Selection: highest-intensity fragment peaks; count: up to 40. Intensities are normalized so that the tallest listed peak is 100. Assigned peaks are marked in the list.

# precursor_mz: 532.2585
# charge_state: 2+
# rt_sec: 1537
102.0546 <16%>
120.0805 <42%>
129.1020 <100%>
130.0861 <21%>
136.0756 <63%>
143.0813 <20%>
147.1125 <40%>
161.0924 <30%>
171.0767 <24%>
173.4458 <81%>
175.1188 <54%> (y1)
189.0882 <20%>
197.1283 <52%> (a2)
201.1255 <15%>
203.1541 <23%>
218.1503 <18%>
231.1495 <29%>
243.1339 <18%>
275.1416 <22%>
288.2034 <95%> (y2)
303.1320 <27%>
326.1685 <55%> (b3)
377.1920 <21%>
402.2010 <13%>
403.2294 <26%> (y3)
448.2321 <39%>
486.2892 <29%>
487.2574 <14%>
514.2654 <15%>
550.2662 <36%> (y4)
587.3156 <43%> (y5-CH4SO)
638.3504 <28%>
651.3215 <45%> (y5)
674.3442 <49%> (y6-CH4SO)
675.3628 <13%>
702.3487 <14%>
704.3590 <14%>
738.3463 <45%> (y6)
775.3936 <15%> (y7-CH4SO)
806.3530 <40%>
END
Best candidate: [-17.0265]-QITSTM[+15.9949]DIR (99%)
Modified residues: cyclisation to pyroglutamate on the N-terminus and oxidation on M6
Precursor error: +0.8 ppm
Bonds covered: 6 of 8
Source protein: Uncharacterized protein (HMPREF0397_0092, D5RA57)
Residues: 67-75
Protein's organism: Fusobacterium nucleatum
Observed mass: 1062.502 Da
Residues whose order the peaks leave open: Q1-T3

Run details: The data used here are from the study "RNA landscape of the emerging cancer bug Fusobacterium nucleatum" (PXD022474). The sample derives from Fusobacterium nucleatum subsp. nucleatum ATCC 23726. Proteolytic enzyme: trypsin. Instrument: Orbitrap Fusion (fragmentation by HCD).